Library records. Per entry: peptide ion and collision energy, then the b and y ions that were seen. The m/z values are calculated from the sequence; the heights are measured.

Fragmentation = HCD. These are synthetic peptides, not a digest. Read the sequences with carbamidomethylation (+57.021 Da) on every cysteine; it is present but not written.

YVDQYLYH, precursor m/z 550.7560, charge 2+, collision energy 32
• 156.077  850 <y1>
• 263.139  300 <b2>
• 319.140  1000 <y2>
• 378.166  160 <b3>
• 432.224  310 <y3>
• 506.225  70 <b4>
• 595.287  250 <y4>
• 723.346  130 <y5>
• 782.372  30 <b6>
• 838.373  800 <y6>
• 937.441  240 <y7>

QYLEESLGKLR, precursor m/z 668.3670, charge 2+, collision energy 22
• 175.119  162 <y1>
• 288.203  191 <y2>
• 292.129  632 <b2>
• 401.743  59 <y7²⁺>
• 405.213  412 <b3>
• 416.298  44 <y3>
• 473.319  382 <y4>
• 522.806  323 <y9²⁺>
• 534.256  162 <b4>
• 586.404  162 <y5>
• 604.338  294 <y10²⁺>
• 663.298  221 <b5>
• 673.436  559 <y6>
• 802.478  574 <y7>
• 931.521  706 <y8>
• 1044.605  1000 <y9>

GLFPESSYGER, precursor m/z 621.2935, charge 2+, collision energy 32
• 171.113  120 <b2>
• 175.119  50 <y1>
• 318.181  50 <b3>
• 361.183  40 <y3>
• 462.707  1000 <y8²⁺>
• 524.246  40 <y4>
• 536.241  220 <y9²⁺>
• 611.278  80 <y5>
• 698.310  400 <y6>
• 827.353  240 <y7>
• 924.406  990 <y8>
• 1071.474  60 <y9>

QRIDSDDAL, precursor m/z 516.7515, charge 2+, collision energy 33
• 132.102  340 <y1>
• 203.139  100 <y2>
• 285.167  40 <b2>
• 358.172  30 <b6²⁺>
• 398.251  20 <b3>
• 415.686  80 <b7²⁺>
• 513.278  120 <b4>
• 600.310  40 <b5>
• 715.337  150 <b6>
• 830.364  1000 <b7>
• 901.401  330 <b8>

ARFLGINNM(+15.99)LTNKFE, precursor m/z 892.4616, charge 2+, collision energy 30
• 148.060  120 <y1>
• 228.146  100 <b2>
• 295.129  110 <y2>
• 423.224  410 <y3>
• 488.298  360 <b4>
• 517.266  180 <b9²⁺>
• 537.267  210 <y4>
• 545.319  80 <b5>
• 624.332  70 <b11²⁺>
• 638.314  140 <y5>
• 658.404  340 <b6>
• 745.401  170 <b13²⁺>
• 751.398  90 <y6>
• 772.446  210 <b7>
• 818.935  1000 <b14²⁺>
• 886.489  260 <b8>
• 1033.525  220 <b9>
• 1146.609  320 <b10>
• 1247.656  380 <b11>
• 1361.699  340 <b12>

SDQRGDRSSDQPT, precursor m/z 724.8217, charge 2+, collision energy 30
• 120.066  20 <y1>
• 217.118  140 <y2>
• 345.177  40 <y3>
• 451.707  110 <b8²⁺>
• 552.737  570 <b10²⁺>
• 616.766  110 <b11²⁺>
• 623.792  1000 <y11²⁺>
• 659.274  60 <b6>
• 790.369  50 <y7>
• 962.417  20 <y9>
• 1104.466  50 <b10>

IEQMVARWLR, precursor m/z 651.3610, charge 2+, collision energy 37
• 175.119  1000 <y1>
• 243.134  290 <b2>
• 288.203  100 <y2>
• 351.214  30 <y5²⁺>
• 371.193  380 <b3>
• 466.268  40 <y7²⁺>
• 474.282  170 <y3>
• 502.233  40 <b4>
• 530.298  690 <y8²⁺>
• 594.819  250 <y9²⁺>
• 701.421  40 <y5>
• 800.489  30 <y6>
• 828.440  160 <b7>
• 1014.519  120 <b8>
• 1059.588  40 <y8>
• 1127.603  120 <b9>

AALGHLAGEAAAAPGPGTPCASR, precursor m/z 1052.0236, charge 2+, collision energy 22
• 450.246  30 <b5>
• 563.330  100 <b6>
• 590.271  120 <y5>
• 634.367  150 <b7>
• 820.431  90 <b9>
• 845.393  30 <y8>
• 891.468  100 <b10>
• 895.934  40 <y19²⁺>
• 924.445  80 <y20²⁺>
• 962.505  120 <b11>
• 980.987  80 <y21²⁺>
• 999.468  1000 <y10>
• 1033.542  300 <b12>
• 1070.505  210 <y11>
• 1104.580  920 <b13>
• 1141.542  140 <y12>
• 1212.579  90 <y13>
• 1258.654  30 <b15>
• 1283.616  80 <y14>
• 1469.680  70 <y16>
• 1513.776  40 <b18>
• 1540.717  30 <y17>
• 1653.801  20 <y18>

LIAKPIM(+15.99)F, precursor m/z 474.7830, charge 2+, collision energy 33
• 166.086  130 <y1>
• 227.175  270 <b2>
• 298.213  20 <b3>
• 313.122  440 <y2>
• 426.206  40 <y3>
• 426.307  10 <b4>
• 523.258  1000 <y4>
• 636.444  90 <b6>
• 651.353  120 <y5>
• 722.391  670 <y6>
• 783.480  20 <b7>
• 835.475  120 <y7>

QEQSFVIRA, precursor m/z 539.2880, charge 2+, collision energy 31
• 246.156  280 <y2>
• 258.108  200 <b2>
• 303.192  20 <y5²⁺>
• 359.240  440 <y3>
• 386.167  50 <b3>
• 410.737  20 <y7²⁺>
• 458.309  660 <y4>
• 494.764  240 <b8²⁺>
• 605.377  540 <y5>
• 692.409  1000 <y6>
• 820.468  850 <y7>
• 949.510  140 <y8>

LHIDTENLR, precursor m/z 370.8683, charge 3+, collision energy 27
• 175.119  330 <y1>
• 240.134  30 <b4²⁺>
• 251.150  610 <b2>
• 288.203  300 <y2>
• 290.658  20 <b5²⁺>
• 364.234  220 <b3>
• 402.246  1000 <y3>
• 479.261  290 <b4>
• 531.289  140 <y4>
• 580.309  180 <b5>
• 632.336  10 <y5>
• 709.352  30 <b6>

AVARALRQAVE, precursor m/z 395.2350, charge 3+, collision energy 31
• 148.060  420 <y1>
• 171.113  70 <b2>
• 247.129  30 <y2>
• 369.740  130 <b7²⁺>
• 398.251  20 <b4>
• 433.770  450 <b8²⁺>
• 469.288  1000 <b5>
• 507.296  620 <y9²⁺>
• 518.822  260 <b10²⁺>
• 556.830  150 <y10²⁺>
• 786.447  10 <y7>
• 937.569  10 <b9>